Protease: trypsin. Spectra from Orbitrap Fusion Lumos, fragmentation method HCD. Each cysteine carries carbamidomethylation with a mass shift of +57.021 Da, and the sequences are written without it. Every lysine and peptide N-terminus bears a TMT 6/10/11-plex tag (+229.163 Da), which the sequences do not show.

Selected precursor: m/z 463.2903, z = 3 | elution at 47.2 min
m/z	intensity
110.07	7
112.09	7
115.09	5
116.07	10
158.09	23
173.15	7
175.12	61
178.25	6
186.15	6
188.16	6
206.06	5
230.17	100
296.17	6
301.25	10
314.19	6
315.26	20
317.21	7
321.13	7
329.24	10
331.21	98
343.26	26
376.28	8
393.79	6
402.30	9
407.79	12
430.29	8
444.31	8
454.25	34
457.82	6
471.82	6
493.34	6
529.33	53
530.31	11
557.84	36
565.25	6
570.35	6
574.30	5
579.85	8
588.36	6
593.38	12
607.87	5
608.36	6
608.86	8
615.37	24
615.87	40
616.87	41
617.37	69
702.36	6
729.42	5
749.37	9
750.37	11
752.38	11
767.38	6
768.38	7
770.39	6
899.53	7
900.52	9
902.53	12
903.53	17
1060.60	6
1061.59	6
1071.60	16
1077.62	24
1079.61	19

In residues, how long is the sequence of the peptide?
The peptide is 8 residues long.

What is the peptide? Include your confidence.
  VKQQDGVR (almost certain)

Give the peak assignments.
| m/z | ion |
|---|---|
| 112.09 | imm. R-NH3 |
| 158.09 | y1-NH3 |
| 175.12 | y1 |
| 230.17 | whole tag |
| 301.25 | a1 |
| 314.19 | y3-NH3 |
| 329.24 | b1 |
| 331.21 | y3 |
| 407.79 | b3^2+ |
| 471.82 | b4^2+ |
| 529.33 | b5^2+ |
| 530.31 | y7^2+ |
| 557.84 | b6^2+ |
| 574.30 | y5 |
| 702.36 | y6 |
| 729.42 | KQQD internal |

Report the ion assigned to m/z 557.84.
It is b6^2+ at m/z 557.84: the first 6 residues (VKQQDG), charge 2+.